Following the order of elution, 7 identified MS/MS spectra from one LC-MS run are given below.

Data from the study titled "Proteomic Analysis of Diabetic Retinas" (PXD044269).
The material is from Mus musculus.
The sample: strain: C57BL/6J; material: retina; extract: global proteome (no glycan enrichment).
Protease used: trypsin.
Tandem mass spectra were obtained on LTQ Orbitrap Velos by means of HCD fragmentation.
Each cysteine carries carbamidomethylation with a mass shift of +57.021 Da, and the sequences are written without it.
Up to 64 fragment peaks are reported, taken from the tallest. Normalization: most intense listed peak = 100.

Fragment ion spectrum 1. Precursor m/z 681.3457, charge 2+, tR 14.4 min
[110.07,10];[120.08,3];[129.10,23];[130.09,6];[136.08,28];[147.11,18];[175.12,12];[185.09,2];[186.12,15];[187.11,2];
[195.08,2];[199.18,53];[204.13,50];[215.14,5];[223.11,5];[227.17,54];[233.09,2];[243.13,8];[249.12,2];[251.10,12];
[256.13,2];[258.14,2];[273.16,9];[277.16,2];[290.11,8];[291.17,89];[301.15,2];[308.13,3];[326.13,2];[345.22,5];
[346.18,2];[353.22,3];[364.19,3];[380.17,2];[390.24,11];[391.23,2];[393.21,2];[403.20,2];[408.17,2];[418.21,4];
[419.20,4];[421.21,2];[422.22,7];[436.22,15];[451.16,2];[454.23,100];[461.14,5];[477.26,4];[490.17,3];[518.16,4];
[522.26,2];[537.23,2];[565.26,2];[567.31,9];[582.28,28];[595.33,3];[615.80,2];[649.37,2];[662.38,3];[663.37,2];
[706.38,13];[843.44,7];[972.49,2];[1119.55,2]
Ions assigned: y1 +R (175.12); y6 (649.37); y7 +G (706.38); y8 +H (843.44); y8 2+ (422.22); y9 +E (972.49); y10 +F (1119.55); b2 +IE (243.13); y11-H2O 2+ (615.80); a2 (215.14); Imm-H (110.07); Imm-F (120.08)
Likeliest peptide: IEFEHGTTSGKR
Assignment confidence: 0.90
Theoretical neutral mass: 1360.6735 Da; Matched intensity: 10%

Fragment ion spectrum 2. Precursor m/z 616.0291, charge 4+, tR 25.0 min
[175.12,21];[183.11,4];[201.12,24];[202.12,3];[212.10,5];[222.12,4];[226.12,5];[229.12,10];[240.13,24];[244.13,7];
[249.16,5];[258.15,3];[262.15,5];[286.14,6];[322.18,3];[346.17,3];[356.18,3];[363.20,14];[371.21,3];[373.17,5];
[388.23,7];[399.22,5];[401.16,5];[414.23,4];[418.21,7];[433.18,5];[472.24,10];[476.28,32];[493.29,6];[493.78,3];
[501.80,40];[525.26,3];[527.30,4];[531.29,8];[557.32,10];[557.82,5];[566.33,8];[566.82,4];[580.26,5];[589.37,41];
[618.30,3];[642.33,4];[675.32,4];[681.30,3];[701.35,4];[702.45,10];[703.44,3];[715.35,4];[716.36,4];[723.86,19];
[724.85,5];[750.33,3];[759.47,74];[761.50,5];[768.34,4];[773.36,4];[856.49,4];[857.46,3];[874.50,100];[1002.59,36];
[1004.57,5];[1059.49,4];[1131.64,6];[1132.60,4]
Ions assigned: y1 +R (175.12); y3 +NV (388.23); y8 2+ (525.26); y10 2+ +VS (618.30); y11 2+ +N (675.32); y12 2+ +P (723.86); b3 +RM[+15.9949]E (433.18); b4 +F (580.26); b5 +T (681.30); b6 +S (768.34); y12-NH3 2+ (715.35); b6-H2O (750.33)
Likeliest peptide: RM[+15.9949]EFTSSCPNVSERNFDNVR
Assignment confidence: 0.90
Theoretical neutral mass: 2460.0910 Da; Matched intensity: 12%; Organism: Mus musculus
Looks chimeric with: VEKDGLILTSR, 2+, precursor 615.86. Ions: b2 (229.12); y2 (262.15); y3 (363.20); b4 (472.24); y4 (476.28); y5 (589.37); y6 (702.45); y7 (759.47); y8 (874.50); y9 (1002.59); y10 (1131.64)

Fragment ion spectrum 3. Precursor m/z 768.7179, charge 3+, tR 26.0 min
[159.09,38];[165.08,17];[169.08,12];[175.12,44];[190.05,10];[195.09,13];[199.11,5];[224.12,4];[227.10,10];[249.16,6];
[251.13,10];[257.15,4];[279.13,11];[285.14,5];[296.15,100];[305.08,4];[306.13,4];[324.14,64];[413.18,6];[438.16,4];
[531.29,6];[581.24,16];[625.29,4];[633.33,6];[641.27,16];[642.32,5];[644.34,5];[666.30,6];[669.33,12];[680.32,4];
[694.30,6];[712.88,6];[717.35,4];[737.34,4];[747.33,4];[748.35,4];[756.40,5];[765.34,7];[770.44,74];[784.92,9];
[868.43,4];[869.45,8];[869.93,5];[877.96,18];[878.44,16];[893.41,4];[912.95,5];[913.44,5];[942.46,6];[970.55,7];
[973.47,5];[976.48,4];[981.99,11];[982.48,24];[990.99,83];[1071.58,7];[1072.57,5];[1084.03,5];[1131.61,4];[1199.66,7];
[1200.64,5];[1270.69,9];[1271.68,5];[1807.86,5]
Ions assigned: y1 +R (175.12); y12 2+ (712.88); y13 2+ +S (756.40); y14 2+ +G (784.92); y15 2+ +W (877.96); y16 2+ +E (942.46); y17 2+ +P (990.99); y18 2+ +W (1084.03); b2 +HW (324.14); y8-NH3 (970.55); y9-NH3 (1071.58); y10-NH3 (1199.66); y11-NH3 (1270.69); y15-NH3 2+ (869.45); y17-H2O 2+ (981.99); y17-NH3 2+ (982.48); b2-H2O (306.13); b12-NH3 2+ (694.30); a2 (296.15); internal WPE (413.18); Imm-W (159.09)
Likeliest peptide: HWPEWGSHAQTSQIQSIRR
Assignment confidence: 0.90
Theoretical neutral mass: 2303.1308 Da; Matched intensity: 56%

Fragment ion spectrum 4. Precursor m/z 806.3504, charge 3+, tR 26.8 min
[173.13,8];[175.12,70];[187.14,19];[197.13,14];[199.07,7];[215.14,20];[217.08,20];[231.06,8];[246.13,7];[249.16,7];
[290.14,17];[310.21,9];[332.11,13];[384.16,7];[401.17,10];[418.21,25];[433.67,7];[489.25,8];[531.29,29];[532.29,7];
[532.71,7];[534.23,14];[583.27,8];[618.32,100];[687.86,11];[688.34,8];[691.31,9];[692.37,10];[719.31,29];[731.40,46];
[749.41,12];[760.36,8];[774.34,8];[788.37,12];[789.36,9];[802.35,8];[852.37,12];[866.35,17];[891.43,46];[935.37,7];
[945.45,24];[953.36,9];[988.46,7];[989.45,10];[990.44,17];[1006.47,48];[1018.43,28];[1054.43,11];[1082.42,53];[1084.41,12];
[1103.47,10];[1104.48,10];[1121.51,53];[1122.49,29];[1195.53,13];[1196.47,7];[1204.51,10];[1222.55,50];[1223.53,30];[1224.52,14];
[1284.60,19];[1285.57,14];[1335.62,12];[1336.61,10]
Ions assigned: y1 +R (175.12); y2 +D (290.14); y3 +Q (418.21); y4 +L (531.29); y5 +S (618.32); y6 +L (731.40); y7 +C (891.43); y8 +D (1006.47); y9 +D (1121.51); y10 +T (1222.55); y11 +I (1335.62); b2 +DD (231.06); b4 +FR (534.23); b6 +GQ (719.31); b7 +M[+15.9949] (866.35); b7 2+ (433.67); b9 +SE (1082.42); b10 +I (1195.53); y8-H2O (988.46); y8-NH3 (989.45); y9-H2O (1103.47); y9-NH3 (1104.48); y10-H2O (1204.51); b7-CH4SO (802.35); b8-H2O (935.37); b9-CH4SO (1018.43); b9-H2O 2+ (532.71); a6 (691.31); a9 (1054.43); internal IT-CO (187.14); internal IT-H2O (197.13); internal SE-H2O (199.07); internal IT (215.14); internal SE (217.08); internal TDD (332.11)
Likeliest peptide: DDFRGQM[+15.9949]SEITDDCLSLQDR
Assignment confidence: 0.99
Theoretical neutral mass: 2416.0271 Da; Matched intensity: 71%; Organism: Mus musculus

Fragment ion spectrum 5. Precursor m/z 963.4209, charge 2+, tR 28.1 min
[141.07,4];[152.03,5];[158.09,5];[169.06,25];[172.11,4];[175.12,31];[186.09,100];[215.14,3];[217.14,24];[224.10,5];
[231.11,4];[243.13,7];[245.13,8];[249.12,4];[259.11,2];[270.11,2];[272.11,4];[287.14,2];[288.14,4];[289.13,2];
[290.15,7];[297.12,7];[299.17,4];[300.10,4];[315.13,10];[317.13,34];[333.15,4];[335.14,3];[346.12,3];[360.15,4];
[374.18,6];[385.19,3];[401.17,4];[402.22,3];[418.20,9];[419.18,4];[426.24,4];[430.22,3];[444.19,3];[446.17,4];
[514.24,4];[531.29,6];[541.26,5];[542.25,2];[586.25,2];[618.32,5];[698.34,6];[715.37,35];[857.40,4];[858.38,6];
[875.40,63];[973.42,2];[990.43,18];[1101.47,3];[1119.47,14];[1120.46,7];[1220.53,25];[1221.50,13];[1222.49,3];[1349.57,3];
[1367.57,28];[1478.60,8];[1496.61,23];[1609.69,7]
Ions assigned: y1 +R (175.12); y2 +D (290.15); y3 +Q (418.20); y4 +L (531.29); y5 +S (618.32); y6 +P (715.37); y7 +C (875.40); y8 +D (990.43); y9 +E (1119.47); y10 +T (1220.53); y11 +F (1367.57); y12 +E (1496.61); y13 +I (1609.69); b2 +GQ (186.09); b3 +M (317.13); y6-NH3 (698.34); y7-H2O (857.40); y7-NH3 (858.38); y9-H2O (1101.47); y11-H2O (1349.57); y12-H2O (1478.60); b2-NH3 (169.06); b3-NH3 (300.10); a2 (158.09); a3 (289.13); internal IE-CO (215.14); internal MI-CO (217.14); internal IE (243.13); internal MI (245.13); internal FT (249.12); internal MIE (374.18); internal PSLQD (541.26)
Likeliest peptide: GQMIEFTEDCPSLQDR
Assignment confidence: 0.99
Theoretical neutral mass: 1924.8295 Da; Matched intensity: 80%; Organism: Mus musculus

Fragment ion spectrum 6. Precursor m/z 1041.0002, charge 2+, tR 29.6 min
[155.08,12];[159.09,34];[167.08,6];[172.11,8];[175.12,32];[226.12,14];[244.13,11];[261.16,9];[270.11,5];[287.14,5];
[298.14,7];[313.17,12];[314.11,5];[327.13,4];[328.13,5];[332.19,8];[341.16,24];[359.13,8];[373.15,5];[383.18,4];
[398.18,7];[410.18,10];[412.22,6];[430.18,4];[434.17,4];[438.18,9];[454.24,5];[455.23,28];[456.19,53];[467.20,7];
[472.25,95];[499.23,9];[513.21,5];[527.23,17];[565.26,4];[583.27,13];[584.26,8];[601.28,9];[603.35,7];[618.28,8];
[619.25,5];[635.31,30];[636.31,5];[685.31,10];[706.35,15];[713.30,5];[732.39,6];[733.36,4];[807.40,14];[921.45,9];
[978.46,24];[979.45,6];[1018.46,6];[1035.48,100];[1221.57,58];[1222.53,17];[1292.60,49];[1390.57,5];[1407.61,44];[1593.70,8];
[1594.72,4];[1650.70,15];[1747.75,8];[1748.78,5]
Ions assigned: y2 +NK (261.16); y3 +A (332.19); y6 +GTL (603.35); y7 +E (732.39); b5 (601.28); y2-NH3 (244.13); b5-H2O (583.27); b5-NH3 (584.26); b6-NH3 (685.31)
Likeliest peptide: EDDKLTEEEFIEGTLANK
Assignment confidence: 0.90
Theoretical neutral mass: 2079.9848 Da; Matched intensity: 8%; Organism: Mus musculus
Looks chimeric with: GDYPGWDAWGGNTAYPAER, 2+, precursor 1041.95. Ions: y1 (175.12); y4 (472.25); y5 (635.31); y7 (807.40); y9 (978.46); y10 (1035.48); y11 (1221.57); y12 (1292.60); y14 (1593.70)

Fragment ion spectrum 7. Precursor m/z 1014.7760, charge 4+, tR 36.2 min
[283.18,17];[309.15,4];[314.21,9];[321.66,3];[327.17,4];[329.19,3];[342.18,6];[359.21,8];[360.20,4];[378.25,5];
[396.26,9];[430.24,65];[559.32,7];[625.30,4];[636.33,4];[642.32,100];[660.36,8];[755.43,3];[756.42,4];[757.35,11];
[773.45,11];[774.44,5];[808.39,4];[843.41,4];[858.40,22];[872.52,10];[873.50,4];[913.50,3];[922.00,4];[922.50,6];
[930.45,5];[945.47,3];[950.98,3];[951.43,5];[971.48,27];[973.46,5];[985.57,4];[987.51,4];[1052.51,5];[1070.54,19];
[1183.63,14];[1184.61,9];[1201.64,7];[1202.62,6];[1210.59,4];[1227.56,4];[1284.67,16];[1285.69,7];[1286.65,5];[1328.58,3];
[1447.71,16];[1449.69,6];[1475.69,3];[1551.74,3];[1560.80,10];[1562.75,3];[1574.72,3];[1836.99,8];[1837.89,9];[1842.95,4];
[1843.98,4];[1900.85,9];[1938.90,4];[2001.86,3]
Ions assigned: y3 +PSR (359.21); y4 +A (430.24); y6 +PD (642.32); y6 2+ (321.66); y7 +D (757.35); y8 +T (858.40); y9 +L (971.48); y10 +V (1070.54); y11 +L (1183.63); y12 +T (1284.67); y14 +LY (1560.80); y17 2+ +PGK (922.00); b3 +VLT (314.21); y3-NH3 (342.18); y6-NH3 (625.30); y17-NH3 2+ (913.50); internal PGK (283.18); internal PTQ-H2O (309.15); internal PTQ (327.17); internal PGKL (396.26); internal PGKLY (559.32); y17 2+ 13C (922.50)
Likeliest peptide: VLTPTQVM[+15.9949]NRPSSISWDGLDPGKLYTLVLTDPDAPSR
Assignment confidence: 0.85
Other candidates: anything else, probability 0.15
Theoretical neutral mass: 4055.0674 Da; Matched intensity: 62%; Organism: Mus musculus